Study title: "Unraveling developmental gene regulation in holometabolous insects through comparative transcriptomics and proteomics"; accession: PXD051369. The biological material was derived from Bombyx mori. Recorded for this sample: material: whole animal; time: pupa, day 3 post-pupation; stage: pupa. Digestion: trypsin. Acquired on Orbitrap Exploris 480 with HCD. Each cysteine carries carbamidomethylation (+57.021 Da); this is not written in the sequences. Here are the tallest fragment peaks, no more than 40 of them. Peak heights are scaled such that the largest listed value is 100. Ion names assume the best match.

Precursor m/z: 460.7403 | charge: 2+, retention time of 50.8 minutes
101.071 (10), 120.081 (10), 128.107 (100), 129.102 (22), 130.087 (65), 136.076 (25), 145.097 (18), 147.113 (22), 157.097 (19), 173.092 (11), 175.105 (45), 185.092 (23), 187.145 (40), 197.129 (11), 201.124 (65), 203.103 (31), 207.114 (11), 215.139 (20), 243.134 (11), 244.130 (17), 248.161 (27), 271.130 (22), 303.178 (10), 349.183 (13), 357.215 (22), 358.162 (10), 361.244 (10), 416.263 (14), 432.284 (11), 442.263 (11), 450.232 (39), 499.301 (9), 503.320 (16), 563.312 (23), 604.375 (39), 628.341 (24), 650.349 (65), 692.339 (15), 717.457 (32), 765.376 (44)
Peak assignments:
y3	349.183
y4	450.232
y5	563.312
y6	650.349
y7	765.376
b2	271.130
b3	358.162
a1	128.107
a2	243.134
Peptide: (ac)-LDSLTSSR
Assignment confidence: 85%
Next best: anything else 15%
Modified residues: acetylation on the N-terminus
Calculated mass: 919.4611 Da
Share of listed intensity explained: 32%
Backbone bonds with an ion: 5 of 7
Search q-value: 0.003
Order taken from the database: S6-R8